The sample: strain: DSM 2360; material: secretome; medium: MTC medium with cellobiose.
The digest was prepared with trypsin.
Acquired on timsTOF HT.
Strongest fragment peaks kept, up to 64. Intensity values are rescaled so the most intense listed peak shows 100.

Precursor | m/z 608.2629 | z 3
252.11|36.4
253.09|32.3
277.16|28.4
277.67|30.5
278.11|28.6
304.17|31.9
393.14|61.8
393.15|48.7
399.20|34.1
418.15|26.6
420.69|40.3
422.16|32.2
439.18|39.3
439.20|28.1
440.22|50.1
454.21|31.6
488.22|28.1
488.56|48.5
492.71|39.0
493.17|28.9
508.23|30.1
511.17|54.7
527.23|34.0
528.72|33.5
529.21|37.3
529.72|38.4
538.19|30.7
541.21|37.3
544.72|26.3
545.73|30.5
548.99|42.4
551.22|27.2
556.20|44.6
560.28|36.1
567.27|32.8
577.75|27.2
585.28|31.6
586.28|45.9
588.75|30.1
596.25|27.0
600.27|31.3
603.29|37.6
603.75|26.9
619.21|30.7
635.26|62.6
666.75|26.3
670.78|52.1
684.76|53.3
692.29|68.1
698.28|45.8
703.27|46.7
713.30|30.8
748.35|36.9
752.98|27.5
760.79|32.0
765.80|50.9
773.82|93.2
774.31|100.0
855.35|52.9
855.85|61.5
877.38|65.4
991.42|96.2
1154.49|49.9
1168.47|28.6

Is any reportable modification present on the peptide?
No modification to report.

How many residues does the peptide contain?
Length: 13 residues.

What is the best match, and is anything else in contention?
#1 LYYNDYNEYWDHK: 0.99

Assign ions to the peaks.
277.16 b2; 399.20 y3; 439.18 int WDH; 439.20 y6++; 440.22 b3; 556.20 int YYND; 567.27 y4-H2O; 577.75 y8++; 585.28 y4; 635.26 y9++; 692.29 y10++; 748.35 y5; 773.82 y11++; 774.31 y11++ iso1; 855.35 y12++; 855.85 y12++ iso1; 877.38 y6; 991.42 y7; 1154.49 y8

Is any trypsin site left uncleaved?
No, none.

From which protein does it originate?
Beta-xylanase (Cthe_0912, A3DDW7), residues 391 to 403.

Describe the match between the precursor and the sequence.
The calculated m/z comes out at 608.2618, for an error of +1.9 ppm.

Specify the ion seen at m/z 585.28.
That's y4 at m/z 585.28, in other words the last 4 residues (WDHK), charge 1+.